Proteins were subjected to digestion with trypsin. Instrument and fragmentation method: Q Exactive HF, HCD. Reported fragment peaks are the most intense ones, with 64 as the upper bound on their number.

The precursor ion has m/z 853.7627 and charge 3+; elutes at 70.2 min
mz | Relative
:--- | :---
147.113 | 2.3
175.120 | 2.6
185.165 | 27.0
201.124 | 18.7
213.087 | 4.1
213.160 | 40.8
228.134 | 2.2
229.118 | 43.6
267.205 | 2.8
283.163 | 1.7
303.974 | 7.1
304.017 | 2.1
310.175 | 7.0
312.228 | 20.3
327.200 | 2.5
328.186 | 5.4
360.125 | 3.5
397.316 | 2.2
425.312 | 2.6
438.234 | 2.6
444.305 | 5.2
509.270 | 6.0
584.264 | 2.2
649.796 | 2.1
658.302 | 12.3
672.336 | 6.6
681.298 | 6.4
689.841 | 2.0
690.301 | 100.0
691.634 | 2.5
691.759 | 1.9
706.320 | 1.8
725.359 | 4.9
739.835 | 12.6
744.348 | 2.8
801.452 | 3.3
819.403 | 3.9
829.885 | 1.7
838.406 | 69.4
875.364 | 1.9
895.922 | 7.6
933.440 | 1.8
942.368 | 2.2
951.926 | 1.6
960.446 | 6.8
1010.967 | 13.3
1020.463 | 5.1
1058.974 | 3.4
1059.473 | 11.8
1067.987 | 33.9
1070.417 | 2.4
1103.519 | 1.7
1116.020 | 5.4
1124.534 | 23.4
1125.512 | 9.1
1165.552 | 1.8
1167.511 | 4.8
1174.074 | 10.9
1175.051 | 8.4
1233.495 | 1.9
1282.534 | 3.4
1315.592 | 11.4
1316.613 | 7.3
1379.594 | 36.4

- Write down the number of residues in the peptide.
  22 residues long.

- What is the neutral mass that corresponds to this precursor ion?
  Neutral mass: 2558.266 Da; formula: (m/z − 1.00728) × 3.

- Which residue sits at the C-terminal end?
  Arginine, i.e. R.

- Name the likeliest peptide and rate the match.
  VLVINTEDPEAGQYNDIEDIRR
Probability: 99%
Other possibilities: -

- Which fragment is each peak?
  y1 +R	175.120
y3 +IR	444.305
y6 +IED	801.452
y11 2+	689.841
y12 2+ +A	725.359
y14 2+ +PE	838.406
y15 2+ +D	895.922
y16 2+ +E	960.446
y17 2+ +T	1010.967
y18 2+ +N	1067.987
y19 2+ +I	1124.534
y20 2+ +V	1174.074
b2 +VL	213.160
b3 +V	312.228
b4 +I	425.312
y14-NH3 2+	829.885
y16-NH3 2+	951.926
y18-H2O 2+	1058.974
y18-NH3 2+	1059.473
y19-NH3 2+	1116.020
y20-NH3 2+	1165.552
a2	185.165
a4	397.316
int DP	213.087
int IN	228.134
Probably mixed in: DLVPDM(ox)SNFYAQYK, charge 2, m/z 853.89; its peaks: y1 147.113, b2 229.118, y2 310.175, b3 328.186, y3 438.234, y4 509.270, y5 672.336, y6 819.403, y9 1167.511, y11 1379.594